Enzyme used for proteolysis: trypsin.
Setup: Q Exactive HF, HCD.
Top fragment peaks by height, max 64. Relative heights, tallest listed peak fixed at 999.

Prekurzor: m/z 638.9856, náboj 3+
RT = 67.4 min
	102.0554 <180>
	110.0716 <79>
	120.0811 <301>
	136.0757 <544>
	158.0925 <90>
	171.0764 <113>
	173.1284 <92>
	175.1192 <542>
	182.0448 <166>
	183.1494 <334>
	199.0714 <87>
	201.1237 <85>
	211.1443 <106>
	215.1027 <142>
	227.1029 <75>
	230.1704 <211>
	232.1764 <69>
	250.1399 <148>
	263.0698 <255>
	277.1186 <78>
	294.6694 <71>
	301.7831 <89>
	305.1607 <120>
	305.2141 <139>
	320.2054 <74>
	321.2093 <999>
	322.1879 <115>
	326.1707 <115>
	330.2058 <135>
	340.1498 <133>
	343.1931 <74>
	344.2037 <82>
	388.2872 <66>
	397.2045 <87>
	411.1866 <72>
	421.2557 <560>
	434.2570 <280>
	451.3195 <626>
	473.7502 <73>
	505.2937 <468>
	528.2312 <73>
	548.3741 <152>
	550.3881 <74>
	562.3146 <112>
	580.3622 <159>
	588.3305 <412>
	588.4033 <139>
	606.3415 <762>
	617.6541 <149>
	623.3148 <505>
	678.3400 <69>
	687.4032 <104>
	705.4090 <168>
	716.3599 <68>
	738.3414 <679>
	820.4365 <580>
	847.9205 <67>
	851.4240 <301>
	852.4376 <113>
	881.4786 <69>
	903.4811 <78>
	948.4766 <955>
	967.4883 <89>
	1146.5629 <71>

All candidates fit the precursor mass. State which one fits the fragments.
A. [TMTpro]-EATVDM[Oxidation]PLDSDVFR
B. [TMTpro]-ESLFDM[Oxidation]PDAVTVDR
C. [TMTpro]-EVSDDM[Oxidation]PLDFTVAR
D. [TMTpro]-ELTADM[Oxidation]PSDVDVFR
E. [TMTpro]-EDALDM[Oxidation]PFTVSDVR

A
In terms of matched b and y ions, the counts are 12 for A, 2 for B, 2 for C, 4 for D and 2 for E.

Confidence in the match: 0.99
Labelled peaks: 102.0554 (Imm-E), 120.0811 (Imm-F), 158.0925 (y1-NH3), 173.1284 (int(TV-CO)), 175.1192 (y1), 183.1494 (int(PL-CO)), 201.1237 (int(TV)), 211.1443 (int(PL)), 215.1027 (int(VD)), 263.0698 (int(DM[Oxidation])), 305.1607 (y2-NH3), 305.2141 (tag ion), 322.1879 (y2), 326.1707 (int(PLD)), 421.2557 (y3), 434.2570 (b1), 505.2937 (b2), 528.2312 (int(PLDSD)), 588.3305 (b3-H2O), 606.3415 (b3), 617.6541 (prec-CH4SO 3+), 623.3148 (y5), 687.4032 (b4-H2O), 705.4090 (b4), 738.3414 (y6), 820.4365 (b5), 851.4240 (y7), 948.4766 (y8)